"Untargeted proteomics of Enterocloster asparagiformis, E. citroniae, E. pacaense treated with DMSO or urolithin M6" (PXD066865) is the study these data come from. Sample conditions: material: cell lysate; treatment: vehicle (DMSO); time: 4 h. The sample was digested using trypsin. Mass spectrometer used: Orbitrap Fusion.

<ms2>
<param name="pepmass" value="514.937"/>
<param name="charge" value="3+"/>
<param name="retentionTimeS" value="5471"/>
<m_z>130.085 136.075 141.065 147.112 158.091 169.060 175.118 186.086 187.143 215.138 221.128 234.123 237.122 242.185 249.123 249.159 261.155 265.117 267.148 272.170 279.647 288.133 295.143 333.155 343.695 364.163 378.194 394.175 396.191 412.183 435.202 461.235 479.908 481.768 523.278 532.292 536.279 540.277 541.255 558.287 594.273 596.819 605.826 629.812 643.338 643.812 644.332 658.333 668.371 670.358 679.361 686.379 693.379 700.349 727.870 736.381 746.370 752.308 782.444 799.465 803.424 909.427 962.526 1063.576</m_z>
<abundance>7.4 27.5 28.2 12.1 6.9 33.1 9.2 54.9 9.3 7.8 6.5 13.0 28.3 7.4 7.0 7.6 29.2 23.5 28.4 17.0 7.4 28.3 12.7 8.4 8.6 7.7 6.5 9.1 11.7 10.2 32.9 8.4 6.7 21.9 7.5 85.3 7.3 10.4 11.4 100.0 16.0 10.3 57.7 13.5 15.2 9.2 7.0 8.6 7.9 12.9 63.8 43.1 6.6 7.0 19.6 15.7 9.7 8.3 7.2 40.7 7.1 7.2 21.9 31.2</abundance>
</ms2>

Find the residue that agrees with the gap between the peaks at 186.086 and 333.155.
Gap 147.069: phenylalanine (F), residue mass 147.068.

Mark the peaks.
130.09	y1-NH3
136.08	imm(Y)
147.11	y1
158.09	a2
169.06	b2-NH3
186.09	b2
221.13	int. FT-CO
237.12	int. TY-CO
242.19	int. IK
249.12	int. FT
261.16	y2
265.12	int. TY
267.15	int. FF-CO
279.65	y5++
295.14	int. FF
333.16	b3
343.70	y6++
394.18	int. FTY-H2O
396.19	int. FFT
412.18	int. FTY
461.24	y4
481.77	y8++
532.29	y9++
540.28	y5-H2O
541.26	y5-NH3
558.29	y5
596.82	y10-H2O++
605.83	y10++
668.37	y6-H2O
670.36	y11-H2O++
679.36	y11++
686.38	y6
727.87	y12-NH3++
736.38	y12++
782.44	y7-NH3
799.47	y7
962.53	y8
1063.58	y9

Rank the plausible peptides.
#1 ANFFTYIKPAENK - secure